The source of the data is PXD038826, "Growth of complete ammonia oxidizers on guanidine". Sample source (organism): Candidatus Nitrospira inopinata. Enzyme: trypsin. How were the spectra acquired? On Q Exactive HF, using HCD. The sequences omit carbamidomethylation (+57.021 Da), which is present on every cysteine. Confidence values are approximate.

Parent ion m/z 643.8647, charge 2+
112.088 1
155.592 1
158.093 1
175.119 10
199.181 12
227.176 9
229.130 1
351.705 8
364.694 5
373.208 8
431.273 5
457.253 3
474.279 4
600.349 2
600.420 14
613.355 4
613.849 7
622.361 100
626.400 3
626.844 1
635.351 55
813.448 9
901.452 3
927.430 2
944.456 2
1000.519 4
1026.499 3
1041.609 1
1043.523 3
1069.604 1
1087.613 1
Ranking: {"LIVTDRDGK[+43.0058]AR": "40%", "other": "60%"}
Measured neutral mass: 1285.715 Da
Labelled peaks:
112.088 1 R-NH3 immonium
155.592 1 n/a
158.093 1 y(1)-NH3
175.119 10 y(1)
199.181 12 a(2)
227.176 9 b(2)
229.130 1 y(2)-NH3
351.705 8 n/a
364.694 5 y(6)-NH3(2+)
373.208 8 y(6)(2+)
431.273 5 n/a
457.253 3 y(4)-NH3
474.279 4 y(4)
600.349 2 n/a
600.420 14 n/a
613.355 4 n/a
613.849 7 n/a
622.361 100 n/a
626.400 3 n/a
626.844 1 n/a
635.351 55 precursor-NH3(2+)
813.448 9 b(7)
901.452 3 n/a
927.430 2 n/a
944.456 2 y(8)-NH3
1000.519 4 n/a
1026.499 3 n/a
1041.609 1 n/a
1043.523 3 y(9)-NH3
1069.604 1 n/a
1087.613 1 n/a